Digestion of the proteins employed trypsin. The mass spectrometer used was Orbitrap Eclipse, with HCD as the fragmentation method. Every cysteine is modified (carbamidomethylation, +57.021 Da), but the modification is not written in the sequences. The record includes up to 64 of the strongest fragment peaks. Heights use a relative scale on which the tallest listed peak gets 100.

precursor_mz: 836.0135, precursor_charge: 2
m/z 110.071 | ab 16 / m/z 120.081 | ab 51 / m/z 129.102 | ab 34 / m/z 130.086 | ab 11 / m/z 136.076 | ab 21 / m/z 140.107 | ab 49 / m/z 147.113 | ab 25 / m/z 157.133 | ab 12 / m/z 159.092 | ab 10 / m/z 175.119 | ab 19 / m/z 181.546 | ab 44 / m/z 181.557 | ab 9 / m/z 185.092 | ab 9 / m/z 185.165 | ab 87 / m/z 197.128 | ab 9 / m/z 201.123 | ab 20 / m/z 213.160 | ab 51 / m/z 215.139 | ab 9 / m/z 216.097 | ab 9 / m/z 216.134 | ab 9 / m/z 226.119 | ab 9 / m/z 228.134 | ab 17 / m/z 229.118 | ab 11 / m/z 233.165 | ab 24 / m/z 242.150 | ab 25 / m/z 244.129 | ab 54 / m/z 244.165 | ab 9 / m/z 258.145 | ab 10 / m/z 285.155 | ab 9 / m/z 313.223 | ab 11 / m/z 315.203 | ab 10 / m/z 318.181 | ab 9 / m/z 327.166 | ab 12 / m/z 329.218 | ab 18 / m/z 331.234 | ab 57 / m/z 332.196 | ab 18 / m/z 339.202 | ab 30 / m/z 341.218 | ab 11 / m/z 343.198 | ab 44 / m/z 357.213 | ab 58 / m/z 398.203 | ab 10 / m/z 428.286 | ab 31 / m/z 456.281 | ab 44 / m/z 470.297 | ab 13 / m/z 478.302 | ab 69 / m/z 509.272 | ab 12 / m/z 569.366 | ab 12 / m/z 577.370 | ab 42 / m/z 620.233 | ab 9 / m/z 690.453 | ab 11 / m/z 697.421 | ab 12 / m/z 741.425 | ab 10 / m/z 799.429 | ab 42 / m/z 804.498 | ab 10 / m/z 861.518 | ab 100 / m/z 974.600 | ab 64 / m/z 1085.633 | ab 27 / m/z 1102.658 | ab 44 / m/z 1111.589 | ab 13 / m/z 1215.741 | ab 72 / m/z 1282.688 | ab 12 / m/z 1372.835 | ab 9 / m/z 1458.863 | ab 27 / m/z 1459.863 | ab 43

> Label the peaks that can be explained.
y_1 +K = 147.113; y_2 +K(prop) = 331.234; y_3 +F = 478.302; y_4 +V = 577.370; y_5 +I = 690.453; y_6 +N = 804.498; y_7 +G = 861.518; y_8 +L = 974.600; y_9 +Q = 1102.658; y_10 +L = 1215.741; y_13 +SGV = 1458.863; b_2 +VI = 213.160; b_4 +SG = 357.213; b_5 +V = 456.281; b_6 +L = 569.366; b_7 +Q = 697.421; y_1-H2O = 129.102; y_1-NH3 = 130.086; y_2-H2O = 313.223; y_9-NH3 = 1085.633; b_4-H2O = 339.202; a_2 = 185.165; a_4 = 329.218; a_5 = 428.286; IS internal = 201.123; SGV-H2O internal = 226.119; NI internal = 228.134; LQ internal = 242.150; SGV internal = 244.129; ISG internal = 258.145; LGN internal = 285.155; FK(prop) internal = 332.196; VLQ internal = 341.218; imm. F = 120.081; y_13+i = 1459.863

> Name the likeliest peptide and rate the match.
VISGVLQLGNIVFK(prop)K
Assignment confidence: 90%
Alternative assignments: none

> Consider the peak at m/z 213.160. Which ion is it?
The signal at m/z 213.160 is annotated b_2: the first 2 residues (VI), charge 1+.

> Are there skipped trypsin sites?
There are none.

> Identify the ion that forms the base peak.
At m/z 861.518 the ion is y_7, which denotes the last 7 residues (GNIVFKK), charge 1+.

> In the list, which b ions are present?
b2, b4, b5, b6 and b7.